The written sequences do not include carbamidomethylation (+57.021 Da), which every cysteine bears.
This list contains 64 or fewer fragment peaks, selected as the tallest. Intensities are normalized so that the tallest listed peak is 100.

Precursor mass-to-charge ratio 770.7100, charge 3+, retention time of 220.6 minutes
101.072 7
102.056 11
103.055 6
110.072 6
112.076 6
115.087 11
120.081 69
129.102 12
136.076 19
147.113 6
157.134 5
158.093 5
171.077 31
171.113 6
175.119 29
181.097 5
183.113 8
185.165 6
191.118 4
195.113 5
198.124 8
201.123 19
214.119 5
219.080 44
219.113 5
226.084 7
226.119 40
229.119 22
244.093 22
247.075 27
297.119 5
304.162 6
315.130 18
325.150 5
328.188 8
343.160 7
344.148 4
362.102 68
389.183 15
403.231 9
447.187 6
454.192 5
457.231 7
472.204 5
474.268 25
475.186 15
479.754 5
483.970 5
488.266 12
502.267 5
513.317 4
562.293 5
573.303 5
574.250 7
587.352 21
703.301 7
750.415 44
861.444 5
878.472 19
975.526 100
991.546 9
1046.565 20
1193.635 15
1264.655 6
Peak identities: {"immonium Q": 101.072, "immonium E": 102.056, "immonium F": 120.081, "immonium Y": 136.076, "y1-NH3": 158.093, "int. AV": 171.113, "y1": 175.119, "int. AF-CO": 191.118, "int. PQ-CO": 198.124, "int. DL-CO": 201.123, "int. VN": 214.119, "a2": 219.080, "int. AF": 219.113, "int. NE-H2O": 226.084, "int. PQ": 226.119, "int. DL": 229.119, "int. NE": 244.093, "b2": 247.075, "int. NEA-H2O": 297.119, "y2": 304.162, "int. NEA": 315.130, "int. EVN-H2O": 325.150, "int. DLV": 328.188, "int. EVN": 343.160, "b3": 362.102, "int. PQY": 389.183, "y3": 403.231, "int. DLVE": 457.231, "int. EVNE": 472.204, "y4": 474.268, "b4": 475.186, "y8-NH3²⁺": 479.754, "y8²⁺": 488.266, "int. PQYL": 502.267, "int. PQYLA": 573.303, "b5": 574.250, "y5": 587.352, "b6": 703.301, "y6": 750.415, "y7-NH3": 861.444, "y7": 878.472, "y8": 975.526, "y9": 1046.565, "y10": 1193.635}
Candidate sequences:
  DMDLVEVNEAFAPQYLAVER via the M+1 peak | highly likely, 90%
Molecular formula: C102H157N25O34S; Bonds covered: 15 of 19; Order taken from the database: D1-M2, V7-A10

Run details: Sample origin: Homo sapiens. Proteolysis was carried out with trypsin. The fragmentation method was HCD.